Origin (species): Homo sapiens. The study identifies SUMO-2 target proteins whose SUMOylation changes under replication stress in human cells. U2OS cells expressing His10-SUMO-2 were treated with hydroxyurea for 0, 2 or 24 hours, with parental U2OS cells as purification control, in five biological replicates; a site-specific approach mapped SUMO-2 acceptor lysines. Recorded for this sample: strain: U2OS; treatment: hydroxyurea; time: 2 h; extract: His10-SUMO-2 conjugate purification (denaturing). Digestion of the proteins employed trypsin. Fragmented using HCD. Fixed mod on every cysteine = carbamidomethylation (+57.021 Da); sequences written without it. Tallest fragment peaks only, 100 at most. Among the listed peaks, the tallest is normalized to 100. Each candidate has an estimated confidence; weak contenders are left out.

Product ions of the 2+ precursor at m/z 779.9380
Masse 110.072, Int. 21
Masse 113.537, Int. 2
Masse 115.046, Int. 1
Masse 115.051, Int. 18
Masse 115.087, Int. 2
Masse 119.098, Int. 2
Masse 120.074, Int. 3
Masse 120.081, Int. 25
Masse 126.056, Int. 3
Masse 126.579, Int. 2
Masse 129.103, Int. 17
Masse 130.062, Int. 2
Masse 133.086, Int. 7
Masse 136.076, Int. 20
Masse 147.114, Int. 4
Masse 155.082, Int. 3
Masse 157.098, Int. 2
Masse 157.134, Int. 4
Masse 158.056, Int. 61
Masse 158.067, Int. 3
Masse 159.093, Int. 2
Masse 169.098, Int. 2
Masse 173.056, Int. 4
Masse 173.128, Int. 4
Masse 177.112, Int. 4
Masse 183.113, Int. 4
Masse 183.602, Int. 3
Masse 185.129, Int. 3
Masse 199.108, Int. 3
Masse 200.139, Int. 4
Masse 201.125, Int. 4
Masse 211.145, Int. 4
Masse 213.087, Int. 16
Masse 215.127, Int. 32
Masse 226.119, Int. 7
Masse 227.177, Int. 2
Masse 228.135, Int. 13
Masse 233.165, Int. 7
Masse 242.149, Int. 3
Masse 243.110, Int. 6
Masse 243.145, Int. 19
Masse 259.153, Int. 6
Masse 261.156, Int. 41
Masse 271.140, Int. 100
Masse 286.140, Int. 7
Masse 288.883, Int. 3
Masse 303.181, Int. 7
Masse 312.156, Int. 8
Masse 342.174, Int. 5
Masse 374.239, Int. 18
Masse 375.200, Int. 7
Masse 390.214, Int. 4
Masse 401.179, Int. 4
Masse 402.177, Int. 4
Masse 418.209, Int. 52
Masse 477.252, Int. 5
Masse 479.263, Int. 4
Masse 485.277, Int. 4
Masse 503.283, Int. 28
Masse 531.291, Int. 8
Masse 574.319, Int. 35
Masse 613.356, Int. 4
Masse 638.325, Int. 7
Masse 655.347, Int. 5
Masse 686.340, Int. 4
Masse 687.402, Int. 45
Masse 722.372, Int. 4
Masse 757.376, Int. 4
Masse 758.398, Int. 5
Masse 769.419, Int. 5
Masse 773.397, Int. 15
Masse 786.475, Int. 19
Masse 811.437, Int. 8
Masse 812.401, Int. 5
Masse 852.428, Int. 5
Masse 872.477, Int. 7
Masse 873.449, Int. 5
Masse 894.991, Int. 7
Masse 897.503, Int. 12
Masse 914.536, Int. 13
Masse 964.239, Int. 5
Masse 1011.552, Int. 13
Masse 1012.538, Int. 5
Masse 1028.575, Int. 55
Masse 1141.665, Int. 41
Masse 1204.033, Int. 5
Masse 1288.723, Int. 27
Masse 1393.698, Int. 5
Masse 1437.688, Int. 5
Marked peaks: 147.114 [y1 +K] | 261.156 [y2 +N] | 374.239 [y3 +I] | 503.283 [y4 +E] | 574.319 [y5 +A] | 687.402 [y6 +L] | 786.475 [y7 +V] | 914.536 [y8 +Q] | 1028.575 [y9 +N] | 1141.665 [y10 +L] | 1288.723 [y11 +F] | 158.056 [b1 +(carb)-N] | 271.140 [b2 +I] | 418.209 [b3 +F] | 531.291 [b4 +L] | 773.397 [b6 +NQ] | 872.477 [b7 +V] | 129.103 [y1-H2O] | 485.277 [y4-H2O] | 897.503 [y8-NH3] | 1011.552 [y9-NH3] | 401.179 [b3-NH3] | 130.062 [a1] | 243.145 [a2] | 390.214 [a3] | 157.134 [internal-LA-CO] | 185.129 [internal-LA] | 200.139 [internal-LN-CO] | 228.135 [internal-LN] | 243.110 [internal-NQ] | 375.200 [internal-FLN] | 120.081 [immonium F]
Best candidate: (carb)-NIFLNQVLAEINK (prob. 99%)
Monoisotopic mass: 1557.8515 Da
Mass error: +6.4 ppm
Share of listed intensity explained: 68%
Backbone bonds with an ion: 12 of 12
From protein: Exocyst complex component 4 (EXOC4, Q96A65)
Residues: 534-546
Stretches of unproven order: none